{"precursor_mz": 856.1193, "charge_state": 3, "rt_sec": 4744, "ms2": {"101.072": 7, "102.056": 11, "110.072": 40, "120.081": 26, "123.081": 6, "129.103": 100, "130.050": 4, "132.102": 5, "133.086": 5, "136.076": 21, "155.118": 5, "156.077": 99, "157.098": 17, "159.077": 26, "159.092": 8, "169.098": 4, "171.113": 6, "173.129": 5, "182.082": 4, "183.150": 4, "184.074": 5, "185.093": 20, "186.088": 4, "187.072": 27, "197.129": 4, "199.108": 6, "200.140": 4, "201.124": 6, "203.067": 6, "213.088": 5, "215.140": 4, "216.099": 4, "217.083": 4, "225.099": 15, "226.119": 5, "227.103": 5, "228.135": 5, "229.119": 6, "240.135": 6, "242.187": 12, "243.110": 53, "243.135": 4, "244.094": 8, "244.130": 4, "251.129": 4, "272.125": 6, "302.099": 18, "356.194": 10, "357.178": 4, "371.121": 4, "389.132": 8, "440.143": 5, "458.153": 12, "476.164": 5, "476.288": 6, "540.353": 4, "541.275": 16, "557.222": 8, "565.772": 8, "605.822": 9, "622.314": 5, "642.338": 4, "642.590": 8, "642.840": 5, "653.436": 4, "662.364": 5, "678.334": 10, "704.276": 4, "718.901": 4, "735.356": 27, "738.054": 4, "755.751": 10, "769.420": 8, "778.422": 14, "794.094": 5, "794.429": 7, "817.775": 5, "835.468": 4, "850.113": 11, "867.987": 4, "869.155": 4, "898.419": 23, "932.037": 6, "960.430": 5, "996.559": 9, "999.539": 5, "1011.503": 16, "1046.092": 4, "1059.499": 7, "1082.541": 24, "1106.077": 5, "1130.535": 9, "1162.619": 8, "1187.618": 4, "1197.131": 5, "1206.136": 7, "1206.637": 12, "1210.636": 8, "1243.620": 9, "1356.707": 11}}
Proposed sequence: DADSSVEKQVALLKALYGHGQISH
Estimated probability: 99%
Close rivals: n/a
PTMs: none; Molecular formula: C112H180N32O37; Theoretical neutral mass: 2565.3187 Da; Precursor mass error: +6.8 ppm; Backbone bonds with an ion: 22 of 23; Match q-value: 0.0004; Species: Mus musculus
What each peak is: 101.072 immonium Q, 102.056 immonium E, 110.072 immonium H, 136.076 immonium Y, 156.077 y1, 159.077 a2, 171.113 int VA, 173.129 int IS-CO, 186.088 int GQ, 187.072 b2, 200.140 int KA, 201.124 int IS, 203.067 int DS, 225.099 y2-H2O, 228.135 int QV, 229.119 int VE, 242.187 int LK, 243.110 y2, 302.099 b3, 356.194 y3, 371.121 b4-H2O, 389.132 b4, 458.153 b5-H2O, 476.164 b5, 476.288 int KALY, 541.275 y5, 557.222 b6-H2O, 565.772 b11(2+), 605.822 y11(2+), 622.314 b12(2+), 662.364 y12(2+), 678.334 y6, 704.276 b7, 718.901 y13(2+), 735.356 y7, 755.751 y21(3+), 769.420 b15-H2O(2+), 778.422 b15(2+), 794.094 y22(3+), 794.429 y22(3+) 13C, 817.775 y23(3+), 850.113 precursor-H2O(3+), 867.987 y16(2+), 898.419 y8, 932.037 y17(2+), 960.430 b9, 996.559 y18(2+), 1011.503 y9, 1046.092 y19(2+), 1059.499 b10, 1082.541 y10, 1106.077 b21(2+), 1130.535 b11, 1162.619 b22(2+), 1197.131 b23-H2O(2+), 1206.136 b23(2+), 1206.637 b23(2+) 13C, 1210.636 y11, 1243.620 b12, 1356.707 b13

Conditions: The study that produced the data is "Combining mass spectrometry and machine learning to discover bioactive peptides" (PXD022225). The sample under study is from Mus musculus. Sample conditions: material: brain; strain: C57BL/KS; genotype: Lepr db/+; health: lean control; time: age 15 weeks. Which protease was used? None; the peptides were measured undigested. Peptides were fragmented with HCD.